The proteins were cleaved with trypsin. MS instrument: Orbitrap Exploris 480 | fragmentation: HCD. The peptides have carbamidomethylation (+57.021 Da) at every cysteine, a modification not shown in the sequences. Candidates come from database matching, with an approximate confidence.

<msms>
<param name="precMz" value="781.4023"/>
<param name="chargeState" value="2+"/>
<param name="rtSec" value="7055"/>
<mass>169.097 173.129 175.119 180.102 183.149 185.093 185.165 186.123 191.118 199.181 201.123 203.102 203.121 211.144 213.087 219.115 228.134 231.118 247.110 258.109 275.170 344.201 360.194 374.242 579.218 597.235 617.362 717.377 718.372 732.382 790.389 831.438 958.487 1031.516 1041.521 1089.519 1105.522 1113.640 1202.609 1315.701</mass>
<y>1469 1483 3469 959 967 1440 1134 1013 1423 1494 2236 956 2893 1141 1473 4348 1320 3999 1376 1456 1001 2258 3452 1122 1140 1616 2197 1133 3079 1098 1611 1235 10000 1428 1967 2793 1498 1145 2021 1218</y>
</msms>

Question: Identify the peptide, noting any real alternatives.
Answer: {"M(ox)VLIMPEDLSLER": 0.95}

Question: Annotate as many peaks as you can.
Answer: 175.119: y1, 617.362: y5, 732.382: y6, 958.487: y8, 1089.519: y9, 1202.609: y10, 1315.701: y11, 247.110: b2, 360.194: b3, 219.115: a2, 173.129: int LS-28, 201.123: int LS

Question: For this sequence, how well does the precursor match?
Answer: With a calculated m/z of 781.4019, the error comes to +0.6 ppm.

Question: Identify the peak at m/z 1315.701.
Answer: The peak at m/z 1315.701 is y11: the last 11 residues (LIMPEDLSLER), charge 1+.